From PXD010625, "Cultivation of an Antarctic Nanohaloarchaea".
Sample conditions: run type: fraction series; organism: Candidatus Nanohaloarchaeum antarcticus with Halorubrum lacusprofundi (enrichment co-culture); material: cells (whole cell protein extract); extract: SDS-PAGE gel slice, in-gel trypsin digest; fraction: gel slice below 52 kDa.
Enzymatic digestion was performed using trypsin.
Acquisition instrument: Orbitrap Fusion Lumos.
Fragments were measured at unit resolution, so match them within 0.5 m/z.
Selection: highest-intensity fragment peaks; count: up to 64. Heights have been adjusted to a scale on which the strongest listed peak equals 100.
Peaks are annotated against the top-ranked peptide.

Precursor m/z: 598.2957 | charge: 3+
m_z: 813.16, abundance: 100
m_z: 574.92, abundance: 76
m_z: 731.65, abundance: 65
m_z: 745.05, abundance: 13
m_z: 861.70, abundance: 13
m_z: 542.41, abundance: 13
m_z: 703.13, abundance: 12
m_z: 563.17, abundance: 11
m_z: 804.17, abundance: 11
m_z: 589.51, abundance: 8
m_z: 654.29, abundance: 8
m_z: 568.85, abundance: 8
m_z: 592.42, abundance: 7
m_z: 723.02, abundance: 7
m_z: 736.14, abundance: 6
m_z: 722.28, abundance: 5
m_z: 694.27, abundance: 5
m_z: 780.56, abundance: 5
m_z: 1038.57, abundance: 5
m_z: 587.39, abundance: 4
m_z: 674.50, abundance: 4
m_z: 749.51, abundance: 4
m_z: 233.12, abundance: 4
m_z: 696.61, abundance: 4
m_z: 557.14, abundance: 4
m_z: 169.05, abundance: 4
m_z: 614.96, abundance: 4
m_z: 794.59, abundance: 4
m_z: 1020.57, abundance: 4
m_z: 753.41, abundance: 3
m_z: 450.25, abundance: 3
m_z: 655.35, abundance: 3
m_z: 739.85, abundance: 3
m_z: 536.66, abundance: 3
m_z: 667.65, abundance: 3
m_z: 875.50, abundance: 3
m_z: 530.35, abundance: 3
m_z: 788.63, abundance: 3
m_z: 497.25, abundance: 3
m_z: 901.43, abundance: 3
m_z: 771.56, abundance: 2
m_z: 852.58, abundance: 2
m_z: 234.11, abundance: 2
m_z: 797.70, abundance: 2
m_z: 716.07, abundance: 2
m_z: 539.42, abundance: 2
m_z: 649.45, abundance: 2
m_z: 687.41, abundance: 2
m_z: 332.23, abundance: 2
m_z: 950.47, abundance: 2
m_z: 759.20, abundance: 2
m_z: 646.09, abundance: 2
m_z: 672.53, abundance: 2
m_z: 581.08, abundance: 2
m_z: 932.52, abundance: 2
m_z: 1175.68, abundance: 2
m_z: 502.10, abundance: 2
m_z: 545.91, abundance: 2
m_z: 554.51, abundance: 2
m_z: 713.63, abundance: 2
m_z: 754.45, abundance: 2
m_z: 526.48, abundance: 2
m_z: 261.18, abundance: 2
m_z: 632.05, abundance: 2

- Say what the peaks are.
  450.25 = y4, 587.39 = y5 +H, 950.47 = y8 +PEH, 589.51 = y10++ +RA, 674.50 = y12++ +GI, 703.13 = y13++ +G, 731.65 = y14++ +G, 813.16 = y15++ +Y, 542.41 = y15+++, 861.70 = y16++ +P, 574.92 = y16+++, 169.05 = b2 +AP, 332.23 = b3 +Y, 716.07 = b14++, 780.56 = b15++ +E, 804.17 = y15-H2O++

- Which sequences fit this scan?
  APYGGGIRAPEHHSESK (99%)

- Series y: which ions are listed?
  y4, y5, y8, y10, y12, y13, y14, y15 and y16.

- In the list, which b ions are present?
  b2, b3, b14 and b15.

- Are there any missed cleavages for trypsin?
  Missed cleavages: 1; C-terminal to R8.

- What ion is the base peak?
  The peak at m/z 813.16 comes from y15++, that is, the last 15 residues (YGGGIRAPEHHSESK), charge 2+.